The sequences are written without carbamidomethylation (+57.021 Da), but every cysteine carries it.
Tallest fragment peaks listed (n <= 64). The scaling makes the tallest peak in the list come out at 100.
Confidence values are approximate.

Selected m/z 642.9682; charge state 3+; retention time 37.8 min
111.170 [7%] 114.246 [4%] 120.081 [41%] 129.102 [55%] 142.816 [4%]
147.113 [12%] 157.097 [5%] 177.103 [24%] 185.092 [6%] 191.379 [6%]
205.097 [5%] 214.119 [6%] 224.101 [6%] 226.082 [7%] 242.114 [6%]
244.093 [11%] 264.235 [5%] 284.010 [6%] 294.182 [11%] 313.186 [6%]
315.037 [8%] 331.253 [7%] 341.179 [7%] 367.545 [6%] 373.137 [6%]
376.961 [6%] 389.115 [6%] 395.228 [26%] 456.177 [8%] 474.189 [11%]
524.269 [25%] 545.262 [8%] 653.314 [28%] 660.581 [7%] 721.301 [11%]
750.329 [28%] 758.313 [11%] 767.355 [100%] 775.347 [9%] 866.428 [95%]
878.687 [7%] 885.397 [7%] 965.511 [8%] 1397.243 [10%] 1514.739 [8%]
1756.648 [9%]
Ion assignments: 147.113 [y1+] | 294.182 [y2+] | 395.228 [y3+] | 524.269 [y4+] | 653.314 [y5+] | 767.355 [y6+] | 866.428 [y7+] | 721.301 [b5+] | 129.102 [y1-H2O+] | 750.329 [y6-NH3+] | 758.313 [b13-NH3++] | 157.097 [internal GV] | 185.092 [internal PS] | 214.119 [internal VN] | 224.101 [internal PSG-H2O] | 226.082 [internal NE-H2O] | 242.114 [internal PSG] | 244.093 [internal NE] | 313.186 [internal VVN] | 373.137 [internal NEE] | 120.081 [F immonium]
Likeliest peptide: (ac)-FKNECPSGVVNEETFK (99%)
Calculated monoisotopic mass: 1925.8829 Da
Explained intensity: 72%
Bond coverage: 8 of 15
Stretches of unproven order: F1-C5, P6-V9

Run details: The biological source of the sample is Homo sapiens. Peptide fragmentation: HCD.